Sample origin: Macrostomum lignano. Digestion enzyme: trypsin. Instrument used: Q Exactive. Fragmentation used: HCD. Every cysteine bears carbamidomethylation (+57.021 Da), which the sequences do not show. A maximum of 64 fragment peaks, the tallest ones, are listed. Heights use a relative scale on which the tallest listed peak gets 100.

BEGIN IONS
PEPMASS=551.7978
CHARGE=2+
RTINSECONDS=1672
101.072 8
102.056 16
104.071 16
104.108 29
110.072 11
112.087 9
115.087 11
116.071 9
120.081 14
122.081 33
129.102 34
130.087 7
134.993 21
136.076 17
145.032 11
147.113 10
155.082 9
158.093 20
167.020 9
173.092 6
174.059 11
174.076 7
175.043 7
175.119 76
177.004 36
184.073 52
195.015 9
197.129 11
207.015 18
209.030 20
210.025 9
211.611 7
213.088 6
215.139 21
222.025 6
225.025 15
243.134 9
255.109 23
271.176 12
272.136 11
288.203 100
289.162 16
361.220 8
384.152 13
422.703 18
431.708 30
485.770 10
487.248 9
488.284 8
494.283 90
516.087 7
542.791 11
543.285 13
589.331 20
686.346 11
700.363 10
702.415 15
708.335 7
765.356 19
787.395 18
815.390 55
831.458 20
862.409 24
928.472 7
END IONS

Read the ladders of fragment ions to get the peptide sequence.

The precursor ion at m/z 551.7978 carries charge 2+, so its neutral mass is 1101.581 Da.

In the y series, reading runs from the C-terminus and begins at water plus a proton (19.018):
y1 175.119: +156.101 = R
y2 288.203: +113.084 = L/I
y4 488.284: +200.081 = a mass that would fit A + E
y5 589.331: +101.047 = T
y6 702.415: +113.084 = L/I
y7 831.458: +129.043 = E
What is left from the last y ion to MH+: 271.13 = a mass that would fit D + R

Here is the b series, read from the N-terminus and starting from a proton (1.007):
b2 272.136: +271.129 = a mass that would fit D + R
b? 686.346: +414.210 = a gap, left open
b? 815.390: +129.044 = E
b? 928.472: +113.082 = L/I
Mass difference, last b ion to MH+ minus H2O: 156.11 = R

Joining the ladders at b 686.346 and y 488.284: 71.03 = A

So far the sequence reads [271.129]ELTAELR, with masses in place of the unread parts. Any L could be I.

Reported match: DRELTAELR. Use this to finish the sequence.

271.129 = DR (calculated 271.128)
Peptide mass: 1101.578 Da (calculated).

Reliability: 0.99
Peak labels: 102.06 -> E immonium; 112.09 -> R-NH3 immonium; 155.08 -> int(TA-H2O); 158.09 -> y1-NH3; 173.09 -> int(TA); 175.12 -> y1; 197.13 -> int(LT-H2O); 215.14 -> int(LT); 243.13 -> int(EL); 255.11 -> b2-NH3; 271.18 -> y2-NH3; 272.14 -> b2; 288.20 -> y2; 384.15 -> b3-NH3; 485.77 -> y8-NH3++; 488.28 -> y4; 494.28 -> y8++; 542.79 -> precursor-H2O++; 543.29 -> precursor-NH3++; 589.33 -> y5; 686.35 -> b6; 702.42 -> y6; 787.40 -> a7; 815.39 -> b7; 831.46 -> y7; 928.47 -> b8